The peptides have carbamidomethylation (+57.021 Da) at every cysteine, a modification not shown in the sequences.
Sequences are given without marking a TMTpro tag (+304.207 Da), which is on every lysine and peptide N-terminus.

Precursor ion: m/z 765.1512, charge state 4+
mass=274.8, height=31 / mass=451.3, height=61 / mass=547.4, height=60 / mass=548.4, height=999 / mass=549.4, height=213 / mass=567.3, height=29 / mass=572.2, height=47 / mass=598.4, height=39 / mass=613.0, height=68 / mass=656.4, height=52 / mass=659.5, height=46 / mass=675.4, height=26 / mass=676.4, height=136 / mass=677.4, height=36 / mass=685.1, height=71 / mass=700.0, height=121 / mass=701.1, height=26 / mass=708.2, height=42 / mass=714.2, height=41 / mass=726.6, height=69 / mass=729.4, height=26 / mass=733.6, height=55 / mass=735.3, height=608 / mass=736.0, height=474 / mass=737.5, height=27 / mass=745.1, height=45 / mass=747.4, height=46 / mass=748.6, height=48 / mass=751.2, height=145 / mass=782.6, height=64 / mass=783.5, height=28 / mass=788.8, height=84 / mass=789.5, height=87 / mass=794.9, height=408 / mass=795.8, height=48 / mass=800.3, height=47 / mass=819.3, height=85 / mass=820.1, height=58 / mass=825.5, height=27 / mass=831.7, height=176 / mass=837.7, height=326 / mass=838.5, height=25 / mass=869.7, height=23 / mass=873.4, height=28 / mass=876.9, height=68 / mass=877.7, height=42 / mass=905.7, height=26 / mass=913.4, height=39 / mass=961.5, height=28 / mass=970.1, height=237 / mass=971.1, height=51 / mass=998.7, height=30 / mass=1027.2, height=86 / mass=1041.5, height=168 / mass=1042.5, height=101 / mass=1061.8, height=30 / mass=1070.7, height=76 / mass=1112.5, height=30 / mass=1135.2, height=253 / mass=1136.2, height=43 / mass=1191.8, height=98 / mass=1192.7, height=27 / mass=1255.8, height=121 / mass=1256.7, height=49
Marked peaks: 451.3 y1 +K; 548.4 y2 +P; 676.4 y3 +Q; 789.5 y4 +L; 794.9 y13++; 737.5 b1 +K; 656.4 b6++; 700.0 b7++ +S; 735.3 b8++ +A; 819.3 b10++ +PA; 905.7 b12++ +DG; 970.1 b13++ +E; 998.7 b14++ +G; 1027.2 b15++ +G; 1070.7 b16++ +S; 1135.2 b17++ +E; 1191.8 b18++ +L; 1255.8 b19++ +Q; 659.5 y3-NH3; 549.4 y2 M+1; 677.4 y3 M+1
Interpretation: KDENESSAPADGEGGSELQPK
Confidence: secure, 99%
Alternatives: none in contention
Elemental formula: C110[13C]21H212N28[15N]6O48
Precursor mass error: +1.2 ppm
Intensity explained: 56%
Backbone bonds with an ion: 14 of 20
Protein match: Telomeric repeat-binding factor 2 (TERF2, Q15554)
Neutral mass: 3056.576 Da
Order taken from the database: D2-S6, P9-A10, D11-G12

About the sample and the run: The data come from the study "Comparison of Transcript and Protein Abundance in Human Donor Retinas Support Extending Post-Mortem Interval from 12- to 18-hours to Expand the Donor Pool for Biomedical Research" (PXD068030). Origin (species): Homo sapiens. Sample conditions: material: retina (macular punch inferior to fovea); mixed in multiplex: post-mortem interval 12 h and 18 h, 7 donors; fraction: high pH fraction 21% acetonitrile. Enzyme: trypsin. Instrument: Orbitrap Eclipse (fragmentation by CID). Fragment m/z values are accurate only to about 0.5.